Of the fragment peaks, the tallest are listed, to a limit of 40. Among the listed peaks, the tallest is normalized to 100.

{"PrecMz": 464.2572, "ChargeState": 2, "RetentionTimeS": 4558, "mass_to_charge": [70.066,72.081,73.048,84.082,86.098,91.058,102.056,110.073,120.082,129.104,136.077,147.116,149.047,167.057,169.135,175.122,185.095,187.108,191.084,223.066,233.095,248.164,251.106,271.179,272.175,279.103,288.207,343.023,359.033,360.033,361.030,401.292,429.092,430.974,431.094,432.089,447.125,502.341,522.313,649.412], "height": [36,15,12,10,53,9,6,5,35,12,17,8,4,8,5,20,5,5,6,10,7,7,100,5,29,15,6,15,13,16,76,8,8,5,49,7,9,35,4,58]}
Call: DYFTLLR
P(correct): 99%
Elemental formula: C44H66N10O12; Error: +14.7 ppm; Matched intensity: 47%; Order not fixed by the main ion series: D1-Y2
Fragment assignments:
y1	175.122
y2	288.207
y3	401.292
y4	502.341
y5	649.412
b2	279.103
y2-NH3	271.179
a2	251.106
Imm-L/I	86.098
Imm-F	120.082
Imm-Y	136.077

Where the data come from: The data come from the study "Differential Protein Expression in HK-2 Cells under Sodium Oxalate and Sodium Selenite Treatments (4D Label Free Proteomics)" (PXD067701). The material is from Homo sapiens. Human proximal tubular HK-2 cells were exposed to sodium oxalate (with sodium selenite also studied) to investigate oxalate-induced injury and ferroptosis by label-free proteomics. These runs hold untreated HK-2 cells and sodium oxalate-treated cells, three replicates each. Conditions of this sample: strain: HK-2; material: cells; treatment: sodium oxalate. Protease: trypsin. Note that the data were acquired on Q Exactive with HCD fragmentation.